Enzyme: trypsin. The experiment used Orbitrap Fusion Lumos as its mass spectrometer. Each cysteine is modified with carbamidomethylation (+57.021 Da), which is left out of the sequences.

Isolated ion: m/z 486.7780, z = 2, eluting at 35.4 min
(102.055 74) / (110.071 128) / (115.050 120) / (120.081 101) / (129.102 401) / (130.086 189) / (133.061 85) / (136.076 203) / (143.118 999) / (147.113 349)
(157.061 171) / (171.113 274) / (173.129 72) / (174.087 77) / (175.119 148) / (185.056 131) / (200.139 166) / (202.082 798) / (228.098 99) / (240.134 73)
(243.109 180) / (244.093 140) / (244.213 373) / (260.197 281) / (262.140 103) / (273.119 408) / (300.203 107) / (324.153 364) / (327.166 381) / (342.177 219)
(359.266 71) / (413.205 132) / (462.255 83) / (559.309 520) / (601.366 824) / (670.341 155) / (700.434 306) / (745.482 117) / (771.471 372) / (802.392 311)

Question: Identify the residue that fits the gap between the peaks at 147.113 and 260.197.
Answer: Taking the difference yields 113.084, in agreement with leucine or isoleucine (L/I), residue mass 113.084.

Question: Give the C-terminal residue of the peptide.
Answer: K, that is, lysine.

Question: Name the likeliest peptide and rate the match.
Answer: SNAVGNAVLK (99%)

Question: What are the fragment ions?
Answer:
ion	m/z
y_1-H2O	129.102
y_1-NH3	130.086
y_1	147.113
a_2	174.087
b_2-NH3	185.056
b_2	202.082
int(GNA)	243.109
y_2	260.197
b_3	273.119
int(NAVG)	342.177
y_3	359.266
y_6	601.366
y_7	700.434
y_8	771.471

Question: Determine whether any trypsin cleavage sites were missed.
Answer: Missed cleavages: none.